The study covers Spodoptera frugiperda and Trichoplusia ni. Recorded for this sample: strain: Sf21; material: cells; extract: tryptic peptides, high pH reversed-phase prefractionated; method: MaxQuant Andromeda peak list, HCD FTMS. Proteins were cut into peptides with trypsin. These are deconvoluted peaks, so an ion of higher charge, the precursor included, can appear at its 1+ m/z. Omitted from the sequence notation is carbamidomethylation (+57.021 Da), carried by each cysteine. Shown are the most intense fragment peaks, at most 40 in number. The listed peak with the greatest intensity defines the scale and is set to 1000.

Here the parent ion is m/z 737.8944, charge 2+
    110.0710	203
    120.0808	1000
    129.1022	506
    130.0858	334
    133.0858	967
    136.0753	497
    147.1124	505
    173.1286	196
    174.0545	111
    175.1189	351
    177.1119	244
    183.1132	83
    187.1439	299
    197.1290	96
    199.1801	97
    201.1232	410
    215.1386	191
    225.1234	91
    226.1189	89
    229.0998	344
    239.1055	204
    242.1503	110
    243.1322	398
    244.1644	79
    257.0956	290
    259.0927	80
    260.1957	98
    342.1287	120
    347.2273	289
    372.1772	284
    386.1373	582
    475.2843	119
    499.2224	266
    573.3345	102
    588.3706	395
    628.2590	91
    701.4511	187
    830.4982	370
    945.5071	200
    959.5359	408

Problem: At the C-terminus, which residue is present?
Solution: That is lysine (K).

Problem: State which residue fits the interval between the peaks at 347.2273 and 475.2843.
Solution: The difference is 128.0570, which corresponds to glutamine (Q), residue mass 128.0586.

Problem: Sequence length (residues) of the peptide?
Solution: Its length is 12 residues.

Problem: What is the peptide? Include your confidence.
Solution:
1. CLELEEILQSLK - 0.99

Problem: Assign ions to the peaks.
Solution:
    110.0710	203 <unassigned>
    120.0808	1000 <unassigned>
    129.1022	506 <y1-H2O>
    130.0858	334 <y1-NH3>
    133.0858	967 <unassigned>
    136.0753	497 <unassigned>
    147.1124	505 <y1>
    173.1286	196 <unassigned>
    174.0545	111 <unassigned>
    175.1189	351 <unassigned>
    177.1119	244 <unassigned>
    183.1132	83 <unassigned>
    187.1439	299 <unassigned>
    197.1290	96 <unassigned>
    199.1801	97 <unassigned>
    201.1232	410 <unassigned>
    215.1386	191 <unassigned>
    225.1234	91 <unassigned>
    226.1189	89 <unassigned>
    229.0998	344 <unassigned>
    239.1055	204 <unassigned>
    242.1503	110 <unassigned>
    243.1322	398 <unassigned>
    244.1644	79 <unassigned>
    257.0956	290 <unassigned>
    259.0927	80 <unassigned>
    260.1957	98 <y2>
    342.1287	120 <unassigned>
    347.2273	289 <y3>
    372.1772	284 <int(ELE)>
    386.1373	582 <unassigned>
    475.2843	119 <y4>
    499.2224	266 <unassigned>
    573.3345	102 <unassigned>
    588.3706	395 <y5>
    628.2590	91 <unassigned>
    701.4511	187 <y6>
    830.4982	370 <y7>
    945.5071	200 <unassigned>
    959.5359	408 <y8>

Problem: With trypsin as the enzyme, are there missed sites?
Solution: No missed sites.

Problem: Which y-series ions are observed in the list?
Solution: y1, y2, y3, y4, y5, y6, y7 and y8.

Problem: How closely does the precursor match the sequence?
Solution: Expected m/z 737.8947; deviation -0.4 ppm.